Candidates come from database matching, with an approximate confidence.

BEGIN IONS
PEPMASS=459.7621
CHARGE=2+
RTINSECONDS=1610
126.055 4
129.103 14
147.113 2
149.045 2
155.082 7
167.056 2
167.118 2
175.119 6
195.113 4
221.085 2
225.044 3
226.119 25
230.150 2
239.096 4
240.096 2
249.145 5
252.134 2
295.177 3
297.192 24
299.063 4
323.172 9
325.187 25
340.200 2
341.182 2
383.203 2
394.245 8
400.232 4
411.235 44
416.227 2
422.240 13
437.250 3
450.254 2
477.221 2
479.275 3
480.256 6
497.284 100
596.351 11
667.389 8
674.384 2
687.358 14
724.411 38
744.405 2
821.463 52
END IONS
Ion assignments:
y1+ 175.119
y4+ 400.232
y5+ 497.284
y5++ 249.145
y6+ 596.351
y7+ 667.389
y8+ 724.411
y9+ 821.463
y9++ 411.235
b2+ 195.113
b3+ 252.134
b4+ 323.172
b5+ 422.240
b9+ 744.405
y4-NH3+ 383.203
y5-NH3+ 480.256
a2+ 167.118
a4+ 295.177
a5+ 394.245
internal PG 155.082
internal PGA 226.119
internal PGAV 325.187
Best match: PPGAVPPGAR [high]
Modifications: none
Formula: C41H67N13O11
Precursor error: +1.5 ppm
Bonds covered: 7 of 9
Taxon: Homo sapiens
Measured neutral mass: 917.510 Da
Order not fixed by the main ion series: P7-A9

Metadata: Sample origin: Homo sapiens. Method used for fragmentation: HCD.